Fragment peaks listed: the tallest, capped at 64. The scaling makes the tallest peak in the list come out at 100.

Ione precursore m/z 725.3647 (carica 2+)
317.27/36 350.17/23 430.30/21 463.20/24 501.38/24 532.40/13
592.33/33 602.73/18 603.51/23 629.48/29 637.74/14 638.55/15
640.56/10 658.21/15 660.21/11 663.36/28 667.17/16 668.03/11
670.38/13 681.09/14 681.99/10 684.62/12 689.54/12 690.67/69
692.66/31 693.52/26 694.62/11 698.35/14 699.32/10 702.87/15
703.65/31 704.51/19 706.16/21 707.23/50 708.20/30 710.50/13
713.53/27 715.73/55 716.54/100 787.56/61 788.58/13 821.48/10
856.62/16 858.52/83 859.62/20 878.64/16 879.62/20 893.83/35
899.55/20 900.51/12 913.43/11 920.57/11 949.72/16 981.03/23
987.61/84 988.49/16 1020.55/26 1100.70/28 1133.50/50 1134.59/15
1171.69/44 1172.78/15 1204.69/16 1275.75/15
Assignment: MM[Oxidation]ALEAASQAIAAR, 65%; M[Oxidation]MALEAASQAIAAR, 35%
Organism: Butyrivibrio fibrisolvens
Peaks accounted for (top candidate):
m/z 987.61: y10
m/z 858.52: y9
m/z 787.56: y8
m/z 1133.50: b11
m/z 1171.69: y12
m/z 317.27: y3
m/z 592.33: b5
m/z 629.48: y6
m/z 663.36: b6
m/z 1100.70: y11
m/z 1020.55: b10
m/z 501.38: y5
m/z 463.20: b4
m/z 350.17: b3
m/z 430.30: y4
m/z 859.62: y9 isotope
m/z 988.49: y10 isotope
m/z 1204.69: b12
m/z 1172.78: y12 isotope
m/z 1134.59: b11 isotope
m/z 1275.75: b13
m/z 788.58: y8 isotope
m/z 660.21: y13^2
m/z 821.48: b8

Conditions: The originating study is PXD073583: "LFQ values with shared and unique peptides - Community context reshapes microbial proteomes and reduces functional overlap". Digested with trypsin. Fragmentation was done with CID. Low-resolution MS/MS; allow 0.5 m/z on fragment masses.